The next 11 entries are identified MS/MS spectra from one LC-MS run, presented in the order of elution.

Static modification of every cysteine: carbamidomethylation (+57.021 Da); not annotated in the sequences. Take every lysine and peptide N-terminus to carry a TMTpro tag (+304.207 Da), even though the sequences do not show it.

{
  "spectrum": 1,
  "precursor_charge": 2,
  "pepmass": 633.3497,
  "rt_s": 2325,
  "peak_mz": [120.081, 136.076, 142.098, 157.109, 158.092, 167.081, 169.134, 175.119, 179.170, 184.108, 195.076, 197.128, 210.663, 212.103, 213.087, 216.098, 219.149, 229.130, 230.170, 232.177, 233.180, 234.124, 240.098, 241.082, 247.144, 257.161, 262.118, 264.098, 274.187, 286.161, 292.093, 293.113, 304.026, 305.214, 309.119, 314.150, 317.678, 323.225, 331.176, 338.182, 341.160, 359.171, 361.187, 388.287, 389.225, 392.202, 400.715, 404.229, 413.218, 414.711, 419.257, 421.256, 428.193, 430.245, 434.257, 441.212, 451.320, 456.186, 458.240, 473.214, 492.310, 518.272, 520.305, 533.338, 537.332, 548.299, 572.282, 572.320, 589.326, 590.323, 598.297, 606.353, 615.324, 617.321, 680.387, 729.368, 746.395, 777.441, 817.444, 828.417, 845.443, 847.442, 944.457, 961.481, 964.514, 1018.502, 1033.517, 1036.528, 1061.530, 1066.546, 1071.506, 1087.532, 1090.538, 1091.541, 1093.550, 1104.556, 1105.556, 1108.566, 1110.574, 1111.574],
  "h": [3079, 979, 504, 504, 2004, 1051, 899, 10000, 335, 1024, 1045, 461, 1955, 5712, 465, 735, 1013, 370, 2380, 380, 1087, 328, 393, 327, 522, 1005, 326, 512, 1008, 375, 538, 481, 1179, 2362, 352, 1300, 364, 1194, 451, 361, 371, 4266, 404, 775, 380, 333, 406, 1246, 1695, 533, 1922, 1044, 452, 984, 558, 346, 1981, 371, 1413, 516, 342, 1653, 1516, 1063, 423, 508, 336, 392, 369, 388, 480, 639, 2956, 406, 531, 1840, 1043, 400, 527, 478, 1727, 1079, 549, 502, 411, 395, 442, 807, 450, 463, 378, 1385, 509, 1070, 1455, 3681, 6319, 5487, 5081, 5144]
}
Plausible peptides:
* NTNPNFVR (99%)
Calculated mass: 1264.6849 Da
Precursor error: -0.0 ppm
What each peak is:
immonium F 120.081
y1-H2O 157.109
y1-NH3 158.092
y1 175.119
y2-NH3 257.161
y2 274.187
tag ion 305.214
int PNF 359.171
int NFV 361.187
y3-NH3 404.229
b1 419.257
y3 421.256
int PNFV 458.240
int NPNF 473.214
a2 492.310
y4-NH3 518.272
b2 520.305
a3 606.353
y5-NH3 615.324
b3-NH3 617.321
y6-NH3 729.368
y6 746.395
a5 817.444
b5-NH3 828.417
b5 845.443
y7 847.442

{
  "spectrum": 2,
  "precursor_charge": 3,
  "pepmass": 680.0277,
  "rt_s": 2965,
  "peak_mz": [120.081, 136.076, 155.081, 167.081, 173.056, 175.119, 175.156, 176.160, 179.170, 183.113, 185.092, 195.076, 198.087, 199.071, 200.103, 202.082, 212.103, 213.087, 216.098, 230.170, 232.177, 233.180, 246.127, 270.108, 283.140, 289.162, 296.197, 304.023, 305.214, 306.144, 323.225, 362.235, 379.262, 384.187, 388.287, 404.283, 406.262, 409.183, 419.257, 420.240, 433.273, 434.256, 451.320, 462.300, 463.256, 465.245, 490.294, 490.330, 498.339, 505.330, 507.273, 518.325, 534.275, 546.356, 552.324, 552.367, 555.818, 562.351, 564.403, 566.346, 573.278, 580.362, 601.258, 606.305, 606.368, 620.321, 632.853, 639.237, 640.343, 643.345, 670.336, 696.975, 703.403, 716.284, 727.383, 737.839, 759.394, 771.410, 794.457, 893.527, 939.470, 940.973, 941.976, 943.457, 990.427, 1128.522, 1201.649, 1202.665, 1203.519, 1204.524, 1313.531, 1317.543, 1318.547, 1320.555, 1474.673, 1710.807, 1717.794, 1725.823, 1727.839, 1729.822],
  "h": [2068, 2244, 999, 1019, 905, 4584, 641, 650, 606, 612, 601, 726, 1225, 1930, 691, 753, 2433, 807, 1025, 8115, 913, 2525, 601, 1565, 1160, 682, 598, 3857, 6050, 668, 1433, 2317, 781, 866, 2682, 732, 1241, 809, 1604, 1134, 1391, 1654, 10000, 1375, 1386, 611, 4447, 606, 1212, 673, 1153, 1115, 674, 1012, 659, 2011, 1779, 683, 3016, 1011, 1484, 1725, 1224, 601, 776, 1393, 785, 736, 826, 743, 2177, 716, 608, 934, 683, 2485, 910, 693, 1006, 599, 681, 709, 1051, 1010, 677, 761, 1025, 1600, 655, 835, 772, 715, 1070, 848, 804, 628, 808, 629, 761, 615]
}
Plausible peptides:
* GQPGDRDDVDDLK (99%)
Calculated mass: 2037.0624 Da
Precursor error: -0.5 ppm
Species: Rattus norvegicus
What each peak is:
int PGD 270.108
int QPG 283.140
tag ion 305.214
b1 362.235
y1 451.320
a2 462.300
b2 490.294
y2 564.403
b8^2+ 573.278
y8^2+ 640.343
b11^2+ 737.839
b5 759.394
y4 794.457
y5 893.527
b8-NH3 1128.522
b11 1474.673

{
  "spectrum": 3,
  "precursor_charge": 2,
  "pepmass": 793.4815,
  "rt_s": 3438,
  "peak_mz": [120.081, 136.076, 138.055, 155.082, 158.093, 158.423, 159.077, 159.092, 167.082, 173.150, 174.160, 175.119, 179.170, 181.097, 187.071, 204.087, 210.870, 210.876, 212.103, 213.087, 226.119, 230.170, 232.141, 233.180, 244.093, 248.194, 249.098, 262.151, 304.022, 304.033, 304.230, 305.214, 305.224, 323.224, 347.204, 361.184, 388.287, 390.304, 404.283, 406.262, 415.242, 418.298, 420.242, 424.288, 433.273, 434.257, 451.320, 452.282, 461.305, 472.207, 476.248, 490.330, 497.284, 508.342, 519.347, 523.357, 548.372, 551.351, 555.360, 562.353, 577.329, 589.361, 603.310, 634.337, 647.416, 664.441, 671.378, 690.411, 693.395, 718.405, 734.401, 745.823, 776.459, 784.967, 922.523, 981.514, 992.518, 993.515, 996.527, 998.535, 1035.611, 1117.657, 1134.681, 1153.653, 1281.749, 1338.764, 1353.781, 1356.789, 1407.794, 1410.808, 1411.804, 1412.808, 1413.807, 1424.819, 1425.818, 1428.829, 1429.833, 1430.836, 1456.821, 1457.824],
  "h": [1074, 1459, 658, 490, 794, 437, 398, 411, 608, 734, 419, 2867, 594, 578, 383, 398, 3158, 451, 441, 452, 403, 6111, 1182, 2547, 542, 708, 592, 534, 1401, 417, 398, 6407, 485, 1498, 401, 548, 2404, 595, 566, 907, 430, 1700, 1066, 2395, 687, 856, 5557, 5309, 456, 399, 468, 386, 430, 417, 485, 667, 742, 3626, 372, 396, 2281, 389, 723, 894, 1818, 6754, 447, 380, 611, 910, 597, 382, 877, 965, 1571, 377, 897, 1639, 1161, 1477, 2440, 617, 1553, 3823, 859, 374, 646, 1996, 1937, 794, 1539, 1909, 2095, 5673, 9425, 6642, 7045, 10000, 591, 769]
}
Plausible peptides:
* FVLEEGRK (95%)
Calculated mass: 1584.9485 Da
Precursor error: -0.0 ppm
Species: Rattus norvegicus
What each peak is:
immonium F 120.081
tag ion 305.214
a1 424.288
y1 451.320
b1 452.282
a2 523.357
b2 551.351
y3-NH3 647.416
b3 664.441
y4-NH3 776.459
precursor-NH3^2+ 784.967
b5 922.523
y6 1035.611
y7-NH3 1117.657
y7 1134.681

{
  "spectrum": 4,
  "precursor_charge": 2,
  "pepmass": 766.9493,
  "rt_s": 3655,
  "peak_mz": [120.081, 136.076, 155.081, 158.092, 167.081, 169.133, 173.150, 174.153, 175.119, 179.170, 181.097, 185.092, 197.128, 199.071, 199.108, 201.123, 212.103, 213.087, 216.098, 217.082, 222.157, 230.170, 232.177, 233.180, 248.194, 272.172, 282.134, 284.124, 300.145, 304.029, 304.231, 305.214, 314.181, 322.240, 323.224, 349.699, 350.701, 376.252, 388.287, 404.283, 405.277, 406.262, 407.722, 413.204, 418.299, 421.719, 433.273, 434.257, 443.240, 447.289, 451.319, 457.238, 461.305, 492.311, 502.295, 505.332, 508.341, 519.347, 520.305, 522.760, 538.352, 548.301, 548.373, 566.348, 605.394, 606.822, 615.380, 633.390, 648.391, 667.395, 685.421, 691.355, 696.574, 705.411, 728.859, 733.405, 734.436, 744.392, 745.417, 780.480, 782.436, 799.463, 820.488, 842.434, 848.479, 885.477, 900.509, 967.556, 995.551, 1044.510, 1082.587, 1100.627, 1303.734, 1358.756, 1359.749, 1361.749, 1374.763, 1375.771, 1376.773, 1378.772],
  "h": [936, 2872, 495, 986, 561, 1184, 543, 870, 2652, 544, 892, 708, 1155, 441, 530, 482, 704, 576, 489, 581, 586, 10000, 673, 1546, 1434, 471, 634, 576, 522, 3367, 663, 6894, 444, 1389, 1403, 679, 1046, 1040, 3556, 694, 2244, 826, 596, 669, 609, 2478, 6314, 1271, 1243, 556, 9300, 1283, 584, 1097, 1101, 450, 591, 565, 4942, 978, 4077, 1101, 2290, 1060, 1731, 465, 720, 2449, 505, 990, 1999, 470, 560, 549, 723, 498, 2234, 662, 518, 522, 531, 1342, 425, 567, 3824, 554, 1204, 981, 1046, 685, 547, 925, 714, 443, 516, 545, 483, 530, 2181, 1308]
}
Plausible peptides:
* QSLTNFSK (99%)
Calculated mass: 1531.8855 Da
Precursor error: -1.0 ppm
Species: Rattus norvegicus
What each peak is:
immonium F 120.081
tag ion 305.214
a1 405.277
b1 433.273
y1 451.319
a2 492.311
b2-H2O 502.295
b2 520.305
y2 538.352
a3 605.394
b3-H2O 615.380
b3 633.390
y3 685.421
b4 734.436
y4-NH3 782.436
y4 799.463
a5 820.488
b5 848.479
y5 900.509
a6 967.556
b6 995.551
b7 1082.587
y7 1100.627

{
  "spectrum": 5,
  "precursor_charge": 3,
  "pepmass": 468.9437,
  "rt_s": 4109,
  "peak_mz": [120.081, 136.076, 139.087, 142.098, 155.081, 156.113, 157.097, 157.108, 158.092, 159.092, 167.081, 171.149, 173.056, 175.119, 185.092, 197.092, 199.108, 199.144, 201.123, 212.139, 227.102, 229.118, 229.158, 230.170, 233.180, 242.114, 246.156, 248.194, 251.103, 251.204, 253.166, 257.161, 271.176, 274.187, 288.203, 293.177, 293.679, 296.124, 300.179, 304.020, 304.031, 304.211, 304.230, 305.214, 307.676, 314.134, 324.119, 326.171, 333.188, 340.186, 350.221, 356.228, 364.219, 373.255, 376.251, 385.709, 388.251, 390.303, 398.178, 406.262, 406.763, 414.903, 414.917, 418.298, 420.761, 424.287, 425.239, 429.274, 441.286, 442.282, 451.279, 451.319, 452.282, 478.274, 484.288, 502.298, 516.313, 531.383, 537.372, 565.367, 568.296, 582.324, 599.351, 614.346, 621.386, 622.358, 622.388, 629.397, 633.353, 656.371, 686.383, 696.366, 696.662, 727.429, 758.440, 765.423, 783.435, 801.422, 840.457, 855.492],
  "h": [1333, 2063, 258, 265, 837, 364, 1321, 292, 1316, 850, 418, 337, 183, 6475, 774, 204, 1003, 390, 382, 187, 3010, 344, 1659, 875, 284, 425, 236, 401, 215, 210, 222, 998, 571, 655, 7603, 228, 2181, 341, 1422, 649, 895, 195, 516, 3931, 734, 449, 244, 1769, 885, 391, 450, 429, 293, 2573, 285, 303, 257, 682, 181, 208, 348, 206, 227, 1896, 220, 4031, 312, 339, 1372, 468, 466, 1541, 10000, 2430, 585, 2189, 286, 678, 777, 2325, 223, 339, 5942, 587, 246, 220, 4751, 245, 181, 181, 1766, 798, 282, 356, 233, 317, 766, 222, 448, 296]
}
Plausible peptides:
* FIGPSPEVVR (99%)
Calculated mass: 1403.8097 Da
Precursor error: -0.3 ppm
Species: Rattus norvegicus
What each peak is:
immonium F 120.081
int GP 155.081
int PS-CO 157.097
y1-H2O 157.108
y1-NH3 158.092
int PS-H2O 167.081
int VV-CO 171.149
y1 175.119
int PS 185.092
int PE-CO 199.108
int VV 199.144
int EV-CO 201.123
int PE 227.102
int EV 229.118
int GPS 242.114
y2-NH3 257.161
y2 274.187
int SPE-H2O 296.124
y5^2+ 300.179
tag ion 305.214
int SPE 314.134
int PEV 326.171
y3-NH3 356.228
y3 373.255
a1 424.287
int PEVV 425.239
b1 452.282
y4-H2O 484.288
y4 502.298
a2 537.372
b2 565.367
y5-NH3 582.324
y5 599.351
b3 622.388
y6 686.383
y7-H2O 765.423
y7 783.435
y8 840.457

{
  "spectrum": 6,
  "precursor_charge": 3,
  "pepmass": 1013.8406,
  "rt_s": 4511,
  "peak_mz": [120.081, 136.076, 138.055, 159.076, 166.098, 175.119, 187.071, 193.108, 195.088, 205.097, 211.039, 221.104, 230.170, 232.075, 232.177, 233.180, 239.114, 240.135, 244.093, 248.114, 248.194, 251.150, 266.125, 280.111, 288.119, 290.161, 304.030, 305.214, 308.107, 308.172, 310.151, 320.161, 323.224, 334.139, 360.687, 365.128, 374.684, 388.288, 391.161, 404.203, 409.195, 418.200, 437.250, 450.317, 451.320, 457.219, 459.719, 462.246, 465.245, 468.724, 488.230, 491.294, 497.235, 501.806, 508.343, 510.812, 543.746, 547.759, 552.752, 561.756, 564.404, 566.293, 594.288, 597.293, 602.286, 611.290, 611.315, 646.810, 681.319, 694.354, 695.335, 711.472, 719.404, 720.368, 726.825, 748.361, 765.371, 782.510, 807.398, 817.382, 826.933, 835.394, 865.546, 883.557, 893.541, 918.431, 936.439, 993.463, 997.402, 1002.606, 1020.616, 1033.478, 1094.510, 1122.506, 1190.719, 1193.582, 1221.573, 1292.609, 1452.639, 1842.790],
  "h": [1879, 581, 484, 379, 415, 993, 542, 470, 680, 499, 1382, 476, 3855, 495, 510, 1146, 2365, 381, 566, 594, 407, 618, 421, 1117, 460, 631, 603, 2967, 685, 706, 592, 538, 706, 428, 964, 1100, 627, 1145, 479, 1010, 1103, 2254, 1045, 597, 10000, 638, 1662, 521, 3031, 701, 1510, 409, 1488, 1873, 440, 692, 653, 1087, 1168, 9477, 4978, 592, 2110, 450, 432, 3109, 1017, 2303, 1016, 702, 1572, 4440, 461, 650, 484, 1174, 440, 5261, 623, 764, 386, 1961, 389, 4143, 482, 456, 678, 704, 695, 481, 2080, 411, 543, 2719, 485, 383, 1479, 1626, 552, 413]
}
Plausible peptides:
* CEM[+15.9949]ASTGEVACFGEGIHTAFLK (90%)
Calculated mass: 3038.4797 Da
Precursor error: +6.7 ppm
Species: Rattus norvegicus
What each peak is:
immonium F 120.081
int GEG 244.093
int TGE 288.119
tag ion 305.214
int GIH 308.172
int HTA 310.151
int TAF 320.161
int FGE 334.139
int CFG 365.128
int FGEG 391.161
a1 437.250
y1 451.320
int HTAF 457.219
b1 465.245
y6-H2O^2+ 501.806
y6^2+ 510.812
y2 564.404
a2 566.293
b2 594.288
y3 711.472
b4-CH4SO 748.361
y4 782.510
b5-CH4SO 835.394
y5-H2O 865.546
y5 883.557
b6-CH4SO 936.439
b7-CH4SO 993.463
y6-H2O 1002.606
y6 1020.616
b8-CH4SO 1122.506
y8 1190.719
b9-CH4SO 1221.573
b10-CH4SO 1292.609
b11-CH4SO 1452.639
b15-CH4SO 1842.790

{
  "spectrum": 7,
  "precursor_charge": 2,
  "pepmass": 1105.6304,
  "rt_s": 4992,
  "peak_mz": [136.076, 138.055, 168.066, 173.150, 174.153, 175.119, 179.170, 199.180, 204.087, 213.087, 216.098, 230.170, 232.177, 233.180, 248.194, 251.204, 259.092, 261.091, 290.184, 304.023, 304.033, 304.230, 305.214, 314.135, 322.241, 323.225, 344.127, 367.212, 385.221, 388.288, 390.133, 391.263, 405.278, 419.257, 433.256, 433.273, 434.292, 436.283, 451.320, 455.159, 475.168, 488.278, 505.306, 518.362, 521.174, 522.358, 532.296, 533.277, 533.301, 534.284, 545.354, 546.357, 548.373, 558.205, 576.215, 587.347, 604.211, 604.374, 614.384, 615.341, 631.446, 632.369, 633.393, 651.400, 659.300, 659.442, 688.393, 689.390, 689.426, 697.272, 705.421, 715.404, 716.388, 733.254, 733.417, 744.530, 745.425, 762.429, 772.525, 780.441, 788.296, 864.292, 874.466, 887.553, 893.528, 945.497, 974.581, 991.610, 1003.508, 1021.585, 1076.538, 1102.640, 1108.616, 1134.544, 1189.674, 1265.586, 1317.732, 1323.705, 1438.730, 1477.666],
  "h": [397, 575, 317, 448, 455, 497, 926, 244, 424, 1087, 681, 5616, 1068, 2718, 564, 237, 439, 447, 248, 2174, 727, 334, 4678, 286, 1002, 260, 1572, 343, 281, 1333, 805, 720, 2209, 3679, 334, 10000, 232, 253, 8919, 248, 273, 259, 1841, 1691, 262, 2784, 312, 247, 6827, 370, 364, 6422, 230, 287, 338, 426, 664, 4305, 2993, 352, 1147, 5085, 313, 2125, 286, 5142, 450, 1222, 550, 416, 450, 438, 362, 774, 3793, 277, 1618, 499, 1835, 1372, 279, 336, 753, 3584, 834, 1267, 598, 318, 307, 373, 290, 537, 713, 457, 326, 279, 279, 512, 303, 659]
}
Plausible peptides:
* QLLLDSQSQLEEAK (99%)
Calculated mass: 2209.2451 Da
Precursor error: +0.5 ppm
Species: Rattus norvegicus
What each peak is:
int SQ 216.098
int EE 259.092
tag ion 305.214
a1 405.278
b1 433.273
y1-NH3 434.292
y1 451.320
a2 518.362
y2 522.358
b2 546.357
a3 631.446
y3-H2O 633.393
y3 651.400
b3 659.442
a4 744.530
y4-H2O 762.429
b4 772.525
y4 780.441
b5 887.553
y5 893.528
b6 974.581
y6 1021.585
b7 1102.640
y7 1108.616
b8 1189.674
b9 1317.732
y9 1323.705
y10 1438.730
Probably co-isolated: NNVTPDMMEEMYK/2 at m/z 1105.54, with b2 533.301, y2 614.384, b3 632.369, b4 733.417, y3 745.425, y4 874.466, b6 945.497, y5 1003.508, b7 1076.538, y6 1134.544, y7 1265.586, y9 1477.666

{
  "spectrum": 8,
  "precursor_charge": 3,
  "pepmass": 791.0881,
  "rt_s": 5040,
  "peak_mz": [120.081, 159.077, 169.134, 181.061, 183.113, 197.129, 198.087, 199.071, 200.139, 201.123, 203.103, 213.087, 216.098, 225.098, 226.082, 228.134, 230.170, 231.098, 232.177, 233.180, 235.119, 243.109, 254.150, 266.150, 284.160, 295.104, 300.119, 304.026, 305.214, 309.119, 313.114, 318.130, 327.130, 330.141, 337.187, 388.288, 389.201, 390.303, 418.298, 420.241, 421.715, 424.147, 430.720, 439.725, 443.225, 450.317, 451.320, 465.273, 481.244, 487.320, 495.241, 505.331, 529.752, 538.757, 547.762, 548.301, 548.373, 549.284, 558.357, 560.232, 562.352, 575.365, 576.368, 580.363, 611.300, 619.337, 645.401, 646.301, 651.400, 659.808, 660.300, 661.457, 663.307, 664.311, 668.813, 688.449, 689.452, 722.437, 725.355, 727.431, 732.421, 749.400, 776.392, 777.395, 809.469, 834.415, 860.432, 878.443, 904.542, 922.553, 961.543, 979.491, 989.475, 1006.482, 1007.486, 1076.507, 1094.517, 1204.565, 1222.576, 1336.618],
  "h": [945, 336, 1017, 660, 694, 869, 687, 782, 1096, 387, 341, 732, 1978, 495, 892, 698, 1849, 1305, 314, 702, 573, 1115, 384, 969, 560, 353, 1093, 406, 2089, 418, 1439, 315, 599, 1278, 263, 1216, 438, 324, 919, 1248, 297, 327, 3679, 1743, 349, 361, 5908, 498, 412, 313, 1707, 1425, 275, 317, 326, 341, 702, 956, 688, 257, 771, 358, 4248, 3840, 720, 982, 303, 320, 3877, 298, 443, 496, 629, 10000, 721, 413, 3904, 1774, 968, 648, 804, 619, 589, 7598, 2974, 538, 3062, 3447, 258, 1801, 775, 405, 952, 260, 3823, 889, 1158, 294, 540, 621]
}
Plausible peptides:
* DEDITESQNILSAAEK (99%)
Calculated mass: 2370.2411 Da
Precursor error: +0.6 ppm
Species: Rattus norvegicus
What each peak is:
int SA 159.077
int LS-H2O 183.113
int SQ-H2O 198.087
int NI-CO 200.139
int LS 201.123
int TE-CO 203.103
int TE-H2O 213.087
int SQ 216.098
int NI 228.134
int TE 231.098
int QN 243.109
int TES-H2O 300.119
tag ion 305.214
int TES 318.130
int SQN 330.141
b1 420.241
int SQNI 443.225
y1 451.320
b2 549.284
y2-H2O 562.352
y2 580.363
b3-H2O 646.301
y3 651.400
b3 664.311
y4 722.437
a4 749.400
b4 777.395
y5 809.469
b5-H2O 860.432
b5 878.443
y6-H2O 904.542
y6 922.553
a6 979.491
b6-H2O 989.475
b6 1007.486
b7-H2O 1076.507
b7 1094.517
b8-H2O 1204.565
b8 1222.576
b9 1336.618

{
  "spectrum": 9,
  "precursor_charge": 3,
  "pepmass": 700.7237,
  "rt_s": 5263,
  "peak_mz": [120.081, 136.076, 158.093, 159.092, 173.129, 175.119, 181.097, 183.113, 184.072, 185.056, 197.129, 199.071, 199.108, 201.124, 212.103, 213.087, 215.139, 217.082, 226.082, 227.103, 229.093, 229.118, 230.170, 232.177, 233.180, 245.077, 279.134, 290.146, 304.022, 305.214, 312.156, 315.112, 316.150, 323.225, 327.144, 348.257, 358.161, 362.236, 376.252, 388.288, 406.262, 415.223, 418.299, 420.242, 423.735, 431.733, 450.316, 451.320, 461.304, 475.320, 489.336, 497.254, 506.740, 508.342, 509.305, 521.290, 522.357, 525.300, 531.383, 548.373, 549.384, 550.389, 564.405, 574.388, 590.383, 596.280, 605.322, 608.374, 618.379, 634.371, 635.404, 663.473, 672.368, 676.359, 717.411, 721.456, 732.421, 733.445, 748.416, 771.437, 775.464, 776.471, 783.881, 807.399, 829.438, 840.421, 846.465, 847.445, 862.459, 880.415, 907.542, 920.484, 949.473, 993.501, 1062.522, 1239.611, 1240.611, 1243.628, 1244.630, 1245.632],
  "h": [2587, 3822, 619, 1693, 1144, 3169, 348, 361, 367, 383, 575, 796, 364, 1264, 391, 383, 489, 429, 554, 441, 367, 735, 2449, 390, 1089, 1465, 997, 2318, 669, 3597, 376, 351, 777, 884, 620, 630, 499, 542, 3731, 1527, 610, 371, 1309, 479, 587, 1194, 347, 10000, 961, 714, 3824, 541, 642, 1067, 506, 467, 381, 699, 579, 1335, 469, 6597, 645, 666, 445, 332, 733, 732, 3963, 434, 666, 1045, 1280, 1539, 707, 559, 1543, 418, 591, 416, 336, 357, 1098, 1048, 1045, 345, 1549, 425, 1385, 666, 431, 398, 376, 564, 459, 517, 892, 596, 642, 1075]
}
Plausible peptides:
* ALENNM[+15.9949]SLDEIVK (99%)
Calculated mass: 2099.1430 Da
Precursor error: +3.0 ppm
Species: Rattus norvegicus
What each peak is:
tag ion 305.214
int SLD 316.150
a1 348.257
int LDE 358.161
b1 376.252
y1 451.320
b2 489.336
y2 550.389
a3 590.383
b3 618.379
y3 663.473
y9-NH3^2+ 676.359
b4 732.421
b5-NH3 829.438
b5 846.465
y5 907.542
b6 993.501
b7-H2O 1062.522

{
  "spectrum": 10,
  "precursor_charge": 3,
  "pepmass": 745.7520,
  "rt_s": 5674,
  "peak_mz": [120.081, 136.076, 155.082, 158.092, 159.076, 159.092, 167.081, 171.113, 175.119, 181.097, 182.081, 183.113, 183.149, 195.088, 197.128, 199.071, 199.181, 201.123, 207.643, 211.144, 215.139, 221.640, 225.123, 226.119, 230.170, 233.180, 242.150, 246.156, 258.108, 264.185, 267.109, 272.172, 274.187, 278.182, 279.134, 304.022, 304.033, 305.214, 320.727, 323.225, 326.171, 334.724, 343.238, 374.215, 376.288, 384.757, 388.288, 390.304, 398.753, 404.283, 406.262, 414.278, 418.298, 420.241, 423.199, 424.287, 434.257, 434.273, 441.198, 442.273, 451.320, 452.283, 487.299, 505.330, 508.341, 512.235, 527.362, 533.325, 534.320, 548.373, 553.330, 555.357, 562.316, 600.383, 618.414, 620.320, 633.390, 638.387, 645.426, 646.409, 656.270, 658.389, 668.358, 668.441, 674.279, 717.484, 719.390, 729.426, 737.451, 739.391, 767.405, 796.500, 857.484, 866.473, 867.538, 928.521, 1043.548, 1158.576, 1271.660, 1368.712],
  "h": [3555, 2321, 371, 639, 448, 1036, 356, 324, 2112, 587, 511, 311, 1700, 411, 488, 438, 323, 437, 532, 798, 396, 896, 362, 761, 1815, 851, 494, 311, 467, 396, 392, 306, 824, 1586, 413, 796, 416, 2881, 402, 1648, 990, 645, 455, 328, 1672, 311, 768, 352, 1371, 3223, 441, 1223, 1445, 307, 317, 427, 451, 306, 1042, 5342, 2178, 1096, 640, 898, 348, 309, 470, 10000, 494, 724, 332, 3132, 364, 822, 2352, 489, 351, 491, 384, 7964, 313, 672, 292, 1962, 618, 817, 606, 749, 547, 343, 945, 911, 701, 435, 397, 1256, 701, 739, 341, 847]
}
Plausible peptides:
* HLLQAPLDDAQEILQAR (99%)
Calculated mass: 2234.2344 Da
Precursor error: -0.1 ppm
Species: Rattus norvegicus
What each peak is:
y1-NH3 158.092
y1 175.119
b1^2+ 221.640
y2 246.156
b2^2+ 278.182
tag ion 305.214
int PLD 326.171
b3^2+ 334.724
y3 374.215
b4^2+ 398.753
a1 414.278
y7-H2O^2+ 420.241
b5^2+ 434.273
int PLDD 441.198
b1 442.273
y4 487.299
int PLDDA 512.235
a2 527.362
b2 555.357
y5 600.383
b3 668.441
y6 729.426
b4 796.500
y7 857.484
b13-NH3^2+ 866.473
b5 867.538
y8 928.521
y9 1043.548
y10 1158.576
y11 1271.660
y12 1368.712

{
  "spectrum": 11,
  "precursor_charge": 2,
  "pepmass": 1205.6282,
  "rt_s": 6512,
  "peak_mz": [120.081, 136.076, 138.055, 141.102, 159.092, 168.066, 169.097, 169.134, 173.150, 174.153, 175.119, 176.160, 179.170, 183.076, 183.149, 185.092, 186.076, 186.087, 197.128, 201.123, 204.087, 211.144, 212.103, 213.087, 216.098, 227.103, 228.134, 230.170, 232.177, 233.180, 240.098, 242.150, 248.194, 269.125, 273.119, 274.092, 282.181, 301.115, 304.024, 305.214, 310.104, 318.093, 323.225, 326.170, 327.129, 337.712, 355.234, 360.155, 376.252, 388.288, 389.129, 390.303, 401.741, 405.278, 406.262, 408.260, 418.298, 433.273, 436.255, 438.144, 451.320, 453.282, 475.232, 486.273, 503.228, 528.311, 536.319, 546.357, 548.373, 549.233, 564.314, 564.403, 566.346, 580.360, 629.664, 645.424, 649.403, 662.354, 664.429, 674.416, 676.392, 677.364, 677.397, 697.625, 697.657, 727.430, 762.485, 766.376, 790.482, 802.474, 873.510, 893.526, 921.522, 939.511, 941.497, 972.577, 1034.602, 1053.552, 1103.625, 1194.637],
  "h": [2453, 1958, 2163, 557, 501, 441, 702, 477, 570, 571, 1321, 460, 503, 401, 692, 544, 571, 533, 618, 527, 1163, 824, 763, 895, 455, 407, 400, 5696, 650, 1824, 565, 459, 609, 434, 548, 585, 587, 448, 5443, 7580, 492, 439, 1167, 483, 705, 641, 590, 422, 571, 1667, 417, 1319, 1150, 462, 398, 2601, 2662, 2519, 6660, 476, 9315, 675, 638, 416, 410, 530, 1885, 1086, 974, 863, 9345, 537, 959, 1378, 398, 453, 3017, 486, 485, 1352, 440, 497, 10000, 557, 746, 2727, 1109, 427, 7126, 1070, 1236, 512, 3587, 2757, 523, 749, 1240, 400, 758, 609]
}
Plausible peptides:
* MQLIMLCYNPDFEK (99%)
Calculated mass: 2409.2392 Da
Precursor error: +1.1 ppm
What each peak is:
immonium F 120.081
immonium Y 136.076
int PD-CO 185.092
int NP 212.103
int PD 213.087
int QL 242.150
tag ion 305.214
int NPD 327.129
int QLI 355.234
int PDF 360.155
a1 408.260
b1 436.255
int CYN 438.144
y1 451.320
int QLIM 486.273
a2 536.319
b2 564.314
y2 580.360
a3 649.403
b3 677.397
y3 727.430
a4 762.485
b4 790.482
a5 893.526
b5 921.522
y5 939.511
b6 1034.602
y6 1053.552
b7 1194.637

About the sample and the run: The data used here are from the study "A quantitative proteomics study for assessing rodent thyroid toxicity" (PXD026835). Sample: Rattus norvegicus. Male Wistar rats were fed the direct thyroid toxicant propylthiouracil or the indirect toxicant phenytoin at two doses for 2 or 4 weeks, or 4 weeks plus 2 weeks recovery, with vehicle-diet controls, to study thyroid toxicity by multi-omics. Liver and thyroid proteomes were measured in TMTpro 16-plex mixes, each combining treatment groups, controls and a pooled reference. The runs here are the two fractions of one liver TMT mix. Sample conditions: strain: Wistar (RjHan:WI), male; material: liver; fraction: 2. The peptides come from proteins digested with trypsin. Which instrument and fragmentation? Q Exactive HF and HCD.